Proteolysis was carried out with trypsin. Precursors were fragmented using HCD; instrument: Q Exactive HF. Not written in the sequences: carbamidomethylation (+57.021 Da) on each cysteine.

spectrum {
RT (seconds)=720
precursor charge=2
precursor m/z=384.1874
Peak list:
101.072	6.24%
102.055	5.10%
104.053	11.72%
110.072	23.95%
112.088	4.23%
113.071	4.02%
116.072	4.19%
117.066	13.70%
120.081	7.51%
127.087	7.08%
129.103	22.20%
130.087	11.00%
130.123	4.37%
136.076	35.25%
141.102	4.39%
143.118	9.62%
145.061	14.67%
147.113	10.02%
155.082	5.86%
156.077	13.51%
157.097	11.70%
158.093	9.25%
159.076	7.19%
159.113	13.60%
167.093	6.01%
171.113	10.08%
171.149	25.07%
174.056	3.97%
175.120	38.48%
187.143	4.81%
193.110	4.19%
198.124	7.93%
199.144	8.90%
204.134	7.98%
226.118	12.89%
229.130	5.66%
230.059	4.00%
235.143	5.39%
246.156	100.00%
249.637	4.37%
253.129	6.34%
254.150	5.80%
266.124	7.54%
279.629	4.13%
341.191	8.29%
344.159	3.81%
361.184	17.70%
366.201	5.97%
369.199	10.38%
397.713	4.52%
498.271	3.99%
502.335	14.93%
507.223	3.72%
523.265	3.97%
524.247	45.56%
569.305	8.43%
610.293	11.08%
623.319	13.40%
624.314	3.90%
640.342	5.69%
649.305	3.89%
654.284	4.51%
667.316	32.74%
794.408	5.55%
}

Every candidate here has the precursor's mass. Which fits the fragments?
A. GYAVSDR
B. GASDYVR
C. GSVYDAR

C (GSVYDAR). Looking at matched b and y ions, we get 1 for A, 1 for B and 6 for C.

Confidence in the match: 98%
Peak annotations:
y2	246.156
y4	524.247
y1	175.120
imm(Y)	136.076
y3	361.184
b2	145.061
a2	117.066
y5	623.319
b3-H2O	226.118
y1-NH3	158.093
y2-NH3	229.130
imm(R-NH3)	112.088
y3-NH3	344.159
y4-NH3	507.223